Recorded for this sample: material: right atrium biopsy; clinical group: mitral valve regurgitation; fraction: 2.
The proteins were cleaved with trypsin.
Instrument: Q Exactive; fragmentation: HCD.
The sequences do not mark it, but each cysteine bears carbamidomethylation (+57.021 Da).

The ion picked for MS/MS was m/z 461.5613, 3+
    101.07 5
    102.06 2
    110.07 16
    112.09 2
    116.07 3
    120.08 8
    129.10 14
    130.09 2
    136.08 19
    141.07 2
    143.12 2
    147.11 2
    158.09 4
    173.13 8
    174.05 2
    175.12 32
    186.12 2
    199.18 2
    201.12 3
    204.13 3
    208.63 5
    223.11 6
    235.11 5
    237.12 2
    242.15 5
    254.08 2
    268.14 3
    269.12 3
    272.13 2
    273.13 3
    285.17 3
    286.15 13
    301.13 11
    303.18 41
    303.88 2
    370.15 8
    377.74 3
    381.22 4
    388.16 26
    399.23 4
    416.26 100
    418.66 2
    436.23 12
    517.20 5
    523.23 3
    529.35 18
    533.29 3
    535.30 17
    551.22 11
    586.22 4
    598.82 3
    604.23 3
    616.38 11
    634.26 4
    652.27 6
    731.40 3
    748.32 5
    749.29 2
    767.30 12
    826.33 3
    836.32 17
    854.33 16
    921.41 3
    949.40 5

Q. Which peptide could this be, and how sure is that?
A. SYHYTDSLLQR [0.99]

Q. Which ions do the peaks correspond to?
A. 101.07 immonium Q | 110.07 immonium H | 112.09 immonium R-NH3 | 136.08 immonium Y | 158.09 y1-NH3+ | 173.13 internal SL-CO | 175.12 y1+ | 201.12 internal SL | 208.63 y3++ | 223.11 a2+ | 242.15 internal LQ | 273.13 internal YH-CO | 285.17 y2-H2O+ | 286.15 y2-NH3+ | 301.13 internal YH | 303.18 y2+ | 370.15 b3-H2O+ | 388.16 b3+ | 399.23 y3-NH3+ | 416.26 y3+ | 418.66 b7-H2O++ | 517.20 internal HYTD | 523.23 a4+ | 529.35 y4+ | 551.22 b4+ | 616.38 y5+ | 634.26 b5-H2O+ | 652.27 b5+ | 731.40 y6+ | 749.29 b6-H2O+ | 767.30 b6+ | 826.33 a7+ | 836.32 b7-H2O+ | 854.33 b7+ | 949.40 b8-H2O+